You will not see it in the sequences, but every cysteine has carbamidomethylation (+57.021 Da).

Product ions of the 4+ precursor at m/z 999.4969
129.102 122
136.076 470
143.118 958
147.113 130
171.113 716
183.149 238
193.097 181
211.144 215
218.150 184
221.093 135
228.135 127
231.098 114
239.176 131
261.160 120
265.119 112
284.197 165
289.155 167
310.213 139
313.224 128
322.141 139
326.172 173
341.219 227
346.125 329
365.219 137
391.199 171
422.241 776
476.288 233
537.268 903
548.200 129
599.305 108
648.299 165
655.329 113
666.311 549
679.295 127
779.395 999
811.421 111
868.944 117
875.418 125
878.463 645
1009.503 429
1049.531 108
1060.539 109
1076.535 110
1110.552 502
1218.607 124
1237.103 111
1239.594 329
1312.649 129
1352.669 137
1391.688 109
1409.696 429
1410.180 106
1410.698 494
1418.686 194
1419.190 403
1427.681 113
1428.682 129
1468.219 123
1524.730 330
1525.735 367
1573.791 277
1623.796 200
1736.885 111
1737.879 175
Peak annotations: 129.102 = y1-H2O, 136.076 = Imm-Y, 143.118 = a2, 147.113 = y1, 171.113 = b2, 183.149 = internal PI-CO, 193.097 = internal GY-CO, 211.144 = internal PI, 218.150 = y2, 221.093 = internal GY, 231.098 = internal TE, 265.119 = internal YT, 284.197 = b3, 310.213 = internal PIV, 313.224 = a4, 322.141 = internal GYT, 326.172 = internal DPI, 341.219 = b4, 346.125 = internal TED, 365.219 = y3, 422.241 = y4, 537.268 = y5, 599.305 = internal PIVSSD, 648.299 = y6-H2O, 666.311 = y6, 779.395 = y7, 868.944 = y16 2+, 878.463 = y8, 1009.503 = y9, 1110.552 = y10, 1239.594 = y11, 1312.649 = b26-H2O 2+, 1352.669 = y12, 1391.688 = y13-H2O, 1409.696 = y13, 1410.180 = y27-NH3 2+, 1410.698 = y27-NH3 2+ isotope, 1418.686 = y27 2+, 1419.190 = y27 2+ isotope, 1468.219 = y28 2+, 1524.730 = y14, 1525.735 = y14 isotope, 1623.796 = y15, 1736.885 = y16, 1737.879 = y16 isotope
Putative IDs:
  GILGYTEDPIVSSDIKGNSHSSIVDGLETMVLEN[+0.9840]GFAK with an M+1 precursor	85%
  GILGYTEDPIVSSDIKGN[+0.9840]SHSSIVDGLETMVLEN[+0.9840]GFAK	5%
Modified residues: deamidation on N34
Chemical formula: C174H277N43O62S
Monoisotopic mass: 3992.9565 Da
Matched intensity: 84%
Cleavages seen: 21 of 37
Neutral mass: 3993.958 Da (M+1 peak)
Residues whose order the peaks leave open: G1-I2, Y5-I10, S12-S22

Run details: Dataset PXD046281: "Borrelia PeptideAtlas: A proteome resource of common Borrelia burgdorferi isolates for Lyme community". The sample comes from Borreliella burgdorferi. Sample details: run type: fraction series; strain: B31-5A4; extract: total proteome, high pH reversed-phase fractionation; fraction: fraction 3.